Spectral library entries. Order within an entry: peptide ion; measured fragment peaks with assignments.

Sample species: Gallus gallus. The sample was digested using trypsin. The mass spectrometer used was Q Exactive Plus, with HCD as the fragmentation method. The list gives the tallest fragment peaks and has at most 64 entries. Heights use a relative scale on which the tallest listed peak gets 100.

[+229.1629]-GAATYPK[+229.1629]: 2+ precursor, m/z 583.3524
(109.62 13) (187.73 13) (230.17 50) [whole tag] (282.71 14) (358.23 33) [b2] (429.27 19) [b3]
(473.33 100) [y2] (506.23 15) (530.31 47) [b4] (636.39 17) [y3] (693.37 45) [b5] (1008.57 52)
(1010.57 27)
Confidence: 95%

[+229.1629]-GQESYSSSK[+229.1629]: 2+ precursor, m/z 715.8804
(141.52 8) (176.16 10) (225.43 7) (229.17 9) (230.17 77) [whole tag] (250.91 7)
(259.20 8) [a1] (287.19 12) [b1] (332.84 8) (362.35 7) (376.28 14) [y1] (387.25 8) [a2]
(415.25 21) [b2] (424.72 8) (436.41 10) (463.31 12) [y2] (516.30 11) [a3] (544.29 30) [b3]
(550.34 18) [y3] (631.32 22) [b4] (637.37 24) [y4] (700.88 15) (706.87 36) [prec-H2O 2+] (766.39 19) [a5]
(794.39 14) [b5] (800.44 17) [y5] (881.42 19) [b6] (887.46 27) [y6] (968.44 12) [b7] (1055.49 13) [b8]
(1073.49 11) (1201.58 12) (1255.60 13) (1272.62 39) (1273.63 100) (1298.72 11)
Confidence: 99%

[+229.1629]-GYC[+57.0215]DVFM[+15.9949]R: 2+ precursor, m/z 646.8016
(100.09 3) (102.05 1) (110.07 5) (112.09 3) [imm R-NH3] (115.09 1) (116.07 1)
(120.08 9) [imm F] (136.08 2) [imm Y] (157.11 1) [y1-H2O] (158.09 3) [y1-NH3] (175.12 14) [y1] (175.13 1)
(176.16 2) (188.16 2) (201.10 2) (216.12 2) (230.17 18) [whole tag] (241.13 4)
(248.18 2) (287.19 2) [b1] (288.20 1) (317.66 1) (331.22 2) (359.21 1)
(376.28 4) (388.20 3) (405.22 1) [y3-CH4SO] (422.26 2) [a2] (450.26 2) [b2] (473.33 4)
(482.32 1) (490.31 1) (504.29 14) [y4-CH4SO] (558.31 1) (568.29 2) [y4] (573.30 3)
(596.37 2) (606.31 1) (610.28 2) [b3] (614.28 3) (614.38 1) (614.80 100) [prec-CH4SO 2+]
(614.88 3) (618.37 1) (639.29 3) (653.33 1) (724.31 2) (725.31 26) [b4]
(779.35 1) [y6-CH4SO] (796.38 4) [a5] (824.38 11) [b5] (830.40 1) (904.49 2) (942.43 2)
(943.45 8) [a6] (971.45 6) [b6] (999.43 2) (1054.47 3) (1070.47 5) (1071.47 14)
(1115.49 2) (1133.60 1) (1134.61 2) (1135.60 3)
Confidence: 99%